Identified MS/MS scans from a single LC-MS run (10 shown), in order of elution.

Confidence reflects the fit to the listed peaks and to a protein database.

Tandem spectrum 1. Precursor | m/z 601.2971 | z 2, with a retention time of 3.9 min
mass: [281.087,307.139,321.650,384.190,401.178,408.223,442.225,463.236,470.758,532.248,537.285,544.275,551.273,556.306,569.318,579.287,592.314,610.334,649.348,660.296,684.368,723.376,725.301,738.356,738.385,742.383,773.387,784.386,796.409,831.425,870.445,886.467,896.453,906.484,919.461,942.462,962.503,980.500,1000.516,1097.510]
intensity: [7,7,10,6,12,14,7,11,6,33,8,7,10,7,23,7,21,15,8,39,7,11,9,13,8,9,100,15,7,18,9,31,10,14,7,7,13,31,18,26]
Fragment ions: 321.65 y5-H2O²⁺, 401.18 y3-NH3, 532.25 y4, 544.28 y9²⁺, 660.30 y5, 773.39 y6, 784.39 b7, 886.47 y7, 1000.52 y8
Matches:
1. NSNILQNNER, 99%

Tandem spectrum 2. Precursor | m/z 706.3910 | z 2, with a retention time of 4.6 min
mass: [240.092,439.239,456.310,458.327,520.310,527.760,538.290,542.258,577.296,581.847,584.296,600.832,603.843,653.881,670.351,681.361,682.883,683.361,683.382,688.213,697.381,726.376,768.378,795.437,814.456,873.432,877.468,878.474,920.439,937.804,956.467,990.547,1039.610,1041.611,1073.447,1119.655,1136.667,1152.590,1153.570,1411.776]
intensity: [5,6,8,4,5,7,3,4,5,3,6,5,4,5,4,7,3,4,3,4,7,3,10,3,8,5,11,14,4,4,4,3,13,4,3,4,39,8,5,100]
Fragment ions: 520.31 y9²⁺, 603.84 y11-NH3²⁺, 697.38 prec-H2O²⁺, 726.38 b7, 814.46 y7, 956.47 b9, 1039.61 y9, 1136.67 y10, 1152.59 b11, 1411.78 prec
Matches:
1. STSPPKQTEPVLK, 99%

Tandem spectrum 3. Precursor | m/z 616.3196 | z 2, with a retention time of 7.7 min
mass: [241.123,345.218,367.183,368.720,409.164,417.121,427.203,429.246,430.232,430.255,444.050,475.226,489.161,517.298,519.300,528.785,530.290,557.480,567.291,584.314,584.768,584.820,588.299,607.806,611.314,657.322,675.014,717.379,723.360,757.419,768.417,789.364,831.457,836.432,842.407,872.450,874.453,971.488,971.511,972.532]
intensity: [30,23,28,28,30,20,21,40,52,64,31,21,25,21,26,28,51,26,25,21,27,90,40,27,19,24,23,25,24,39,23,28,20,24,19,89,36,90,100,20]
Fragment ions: 429.25 y4, 475.23 b4, 530.29 y5, 607.81 prec-NH3²⁺, 757.42 y7, 842.41 b8-H2O, 872.45 y8, 971.51 y9
Matches:
1. LM[+15.9949]VDNLTGPQK, 99%

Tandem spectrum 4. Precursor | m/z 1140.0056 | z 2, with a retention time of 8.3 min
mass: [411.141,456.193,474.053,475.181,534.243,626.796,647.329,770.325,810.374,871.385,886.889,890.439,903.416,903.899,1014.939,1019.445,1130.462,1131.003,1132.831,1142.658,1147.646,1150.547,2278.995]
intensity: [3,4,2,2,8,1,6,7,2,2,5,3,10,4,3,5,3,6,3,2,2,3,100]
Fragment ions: 534.24 y5, 647.33 y6, 770.33 b7, 810.37 y14-H2O²⁺, 871.39 b8, 903.42 y16²⁺, 1131.00 prec-H2O²⁺, 1150.55 y10, 2279.00 prec
Matches:
1. NEETPAQTEENFNQIGDNTK, 90%

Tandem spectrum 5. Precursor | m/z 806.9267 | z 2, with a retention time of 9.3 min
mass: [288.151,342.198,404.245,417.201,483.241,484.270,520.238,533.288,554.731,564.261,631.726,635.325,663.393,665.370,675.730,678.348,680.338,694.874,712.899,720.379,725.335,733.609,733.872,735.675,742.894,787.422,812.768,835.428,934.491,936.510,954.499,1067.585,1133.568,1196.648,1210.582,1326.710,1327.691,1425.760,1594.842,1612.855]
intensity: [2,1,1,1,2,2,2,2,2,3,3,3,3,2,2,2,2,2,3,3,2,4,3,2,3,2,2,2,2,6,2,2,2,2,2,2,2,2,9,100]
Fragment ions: 288.15 b3, 404.25 y3, 417.20 b4, 533.29 y4, 712.90 y11²⁺, 733.87 b12²⁺, 787.42 b7-H2O, 934.49 b8-H2O, 936.51 y7, 1196.65 y9
Matches:
1. STVELFKFQEKEK, 90%

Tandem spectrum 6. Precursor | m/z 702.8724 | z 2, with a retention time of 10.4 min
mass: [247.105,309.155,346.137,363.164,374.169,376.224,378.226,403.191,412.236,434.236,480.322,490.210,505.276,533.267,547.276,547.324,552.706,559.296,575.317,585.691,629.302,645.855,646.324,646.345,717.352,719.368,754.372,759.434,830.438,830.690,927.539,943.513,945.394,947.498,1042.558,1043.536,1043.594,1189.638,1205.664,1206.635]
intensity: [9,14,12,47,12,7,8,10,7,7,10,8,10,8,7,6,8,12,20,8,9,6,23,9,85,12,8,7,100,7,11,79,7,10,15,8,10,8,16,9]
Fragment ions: 346.14 b3-NH3, 363.16 b3, 376.22 internal-YVL, 403.19 y4-NH3, 547.32 a5, 575.32 b5, 646.32 y6, 717.35 y7, 759.43 b7, 830.44 y8, 943.51 y9, 1205.66 y11
Matches:
1. AQYVLIAPEASSR, 99%

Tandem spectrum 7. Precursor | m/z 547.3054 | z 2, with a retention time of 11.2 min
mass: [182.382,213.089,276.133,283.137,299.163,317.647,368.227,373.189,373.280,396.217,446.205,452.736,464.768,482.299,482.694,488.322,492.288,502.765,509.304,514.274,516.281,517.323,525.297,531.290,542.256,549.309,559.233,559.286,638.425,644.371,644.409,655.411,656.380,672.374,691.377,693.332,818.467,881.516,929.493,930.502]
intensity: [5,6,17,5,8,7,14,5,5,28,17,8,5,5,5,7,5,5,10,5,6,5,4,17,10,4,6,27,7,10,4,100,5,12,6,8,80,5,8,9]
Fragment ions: 276.13 b2, 373.28 y3, 446.21 internal-YPAN, 509.30 internal-PANII, 655.41 y6, 818.47 y7, 929.49 b8-H2O, 930.50 b8-H2O isotope
Matches:
1. FQYPANIIK, 90%

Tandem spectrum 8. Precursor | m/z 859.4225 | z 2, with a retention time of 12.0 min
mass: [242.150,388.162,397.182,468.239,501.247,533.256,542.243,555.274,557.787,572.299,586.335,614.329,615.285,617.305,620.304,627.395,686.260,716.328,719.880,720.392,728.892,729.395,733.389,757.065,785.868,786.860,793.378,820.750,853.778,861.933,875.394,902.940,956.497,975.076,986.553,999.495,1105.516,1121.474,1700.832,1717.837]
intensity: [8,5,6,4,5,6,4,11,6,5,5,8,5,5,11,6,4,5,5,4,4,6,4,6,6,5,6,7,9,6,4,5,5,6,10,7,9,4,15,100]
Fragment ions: 388.16 b3, 468.24 y4, 501.25 b4, 555.27 y5, 586.34 a5, 614.33 b5, 999.50 y9-H2O, 1717.84 prec
Matches:
1. HSYIISYADLSASYK, 90%

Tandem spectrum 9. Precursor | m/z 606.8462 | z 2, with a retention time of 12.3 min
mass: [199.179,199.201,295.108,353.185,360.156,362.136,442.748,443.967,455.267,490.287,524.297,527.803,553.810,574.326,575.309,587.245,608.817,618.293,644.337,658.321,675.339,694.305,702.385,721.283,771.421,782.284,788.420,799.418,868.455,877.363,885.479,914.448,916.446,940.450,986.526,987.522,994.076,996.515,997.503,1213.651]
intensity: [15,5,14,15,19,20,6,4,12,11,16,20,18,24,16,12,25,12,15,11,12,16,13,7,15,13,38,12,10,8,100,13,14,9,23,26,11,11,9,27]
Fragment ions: 199.18 a2, 658.32 y6-NH3, 675.34 y6, 788.42 y7, 868.46 y8-NH3, 885.48 y8, 986.53 y9, 987.52 y9 isotope
Matches:
1. ILTPLNLEGSR, 90%

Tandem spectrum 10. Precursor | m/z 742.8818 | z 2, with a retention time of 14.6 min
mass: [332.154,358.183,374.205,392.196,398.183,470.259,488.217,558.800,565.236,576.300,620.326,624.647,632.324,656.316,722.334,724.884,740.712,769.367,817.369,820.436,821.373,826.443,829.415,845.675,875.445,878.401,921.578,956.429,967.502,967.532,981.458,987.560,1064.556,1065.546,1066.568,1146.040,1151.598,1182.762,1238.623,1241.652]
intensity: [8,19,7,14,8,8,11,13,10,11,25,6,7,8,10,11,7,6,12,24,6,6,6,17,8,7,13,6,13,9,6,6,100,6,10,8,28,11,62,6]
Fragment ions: 374.21 y4-H2O, 576.30 y11²⁺, 620.33 y6, 820.44 y8, 967.50 y9, 1064.56 y10, 1151.60 y11, 1238.62 y12
Matches:
1. FVSSPFSLDLSGTK, 90%

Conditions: Proteins were proteolysed with trypsin.